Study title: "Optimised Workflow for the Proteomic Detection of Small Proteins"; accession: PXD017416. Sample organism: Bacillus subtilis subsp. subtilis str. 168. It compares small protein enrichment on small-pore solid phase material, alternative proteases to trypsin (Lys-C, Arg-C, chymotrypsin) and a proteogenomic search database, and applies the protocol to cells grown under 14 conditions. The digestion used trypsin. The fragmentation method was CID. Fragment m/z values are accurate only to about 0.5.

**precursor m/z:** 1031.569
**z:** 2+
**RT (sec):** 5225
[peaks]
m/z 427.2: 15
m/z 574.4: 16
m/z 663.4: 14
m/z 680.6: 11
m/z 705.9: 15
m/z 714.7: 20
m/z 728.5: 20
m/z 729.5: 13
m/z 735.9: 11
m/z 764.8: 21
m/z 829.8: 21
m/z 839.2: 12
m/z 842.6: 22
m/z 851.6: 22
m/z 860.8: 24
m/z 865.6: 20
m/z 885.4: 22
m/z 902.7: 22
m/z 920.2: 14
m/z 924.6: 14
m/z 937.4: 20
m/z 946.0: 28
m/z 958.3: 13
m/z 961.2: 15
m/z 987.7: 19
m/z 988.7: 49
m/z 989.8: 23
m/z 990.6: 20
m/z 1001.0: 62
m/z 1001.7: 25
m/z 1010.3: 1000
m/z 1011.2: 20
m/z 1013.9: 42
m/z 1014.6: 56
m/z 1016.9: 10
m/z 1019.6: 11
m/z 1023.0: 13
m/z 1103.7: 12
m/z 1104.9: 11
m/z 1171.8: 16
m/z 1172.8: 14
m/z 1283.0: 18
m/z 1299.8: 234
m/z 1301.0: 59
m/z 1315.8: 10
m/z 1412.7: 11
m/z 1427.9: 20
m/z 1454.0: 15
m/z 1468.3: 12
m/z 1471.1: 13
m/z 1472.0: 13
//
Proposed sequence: TLETFK(+43.01)PVNSGTLASLGRK
Match confidence: 70%
Other contenders: (+43.01)-TLETFKPVNSGTLASLGRK [15%]
Precursor neutral mass: 2061.123 Da
Peak assignments for the first candidate:
842.6,b7-H2O
860.8,b7
902.7,y9
1299.8,y13